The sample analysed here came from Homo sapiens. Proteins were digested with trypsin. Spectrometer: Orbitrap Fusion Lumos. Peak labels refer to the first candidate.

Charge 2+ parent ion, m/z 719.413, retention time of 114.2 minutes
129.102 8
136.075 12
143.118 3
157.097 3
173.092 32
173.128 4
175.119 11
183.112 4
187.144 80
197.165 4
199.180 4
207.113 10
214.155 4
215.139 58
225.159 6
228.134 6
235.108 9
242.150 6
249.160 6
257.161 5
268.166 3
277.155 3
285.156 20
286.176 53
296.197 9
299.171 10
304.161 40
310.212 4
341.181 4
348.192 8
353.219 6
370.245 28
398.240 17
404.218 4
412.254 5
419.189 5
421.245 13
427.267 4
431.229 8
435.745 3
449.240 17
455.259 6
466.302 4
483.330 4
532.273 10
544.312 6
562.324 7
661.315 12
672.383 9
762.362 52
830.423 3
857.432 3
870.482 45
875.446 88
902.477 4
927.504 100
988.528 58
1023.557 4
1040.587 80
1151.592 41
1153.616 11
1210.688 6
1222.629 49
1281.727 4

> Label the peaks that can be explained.
y1 = 175.119; y5 = 672.383; y7 = 870.482; y7 2+ = 435.745; y8 = 927.504; y9 = 1040.587; y11 = 1210.688; y12 = 1281.727; b2 = 157.097; b3 = 228.134; b4 = 285.156; b5 = 398.240; y9-NH3 = 1023.557; a2 = 129.102; a4 = 257.161; a5 = 370.245; internal AGI = 242.150; internal IGP = 268.166

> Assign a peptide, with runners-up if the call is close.
GVAGIIGPTPWLTR [confident]

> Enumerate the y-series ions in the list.
y1, y5, y7, y8, y9, y11 and y12.

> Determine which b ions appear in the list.
b2, b3, b4 and b5.

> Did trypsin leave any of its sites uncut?
It has none.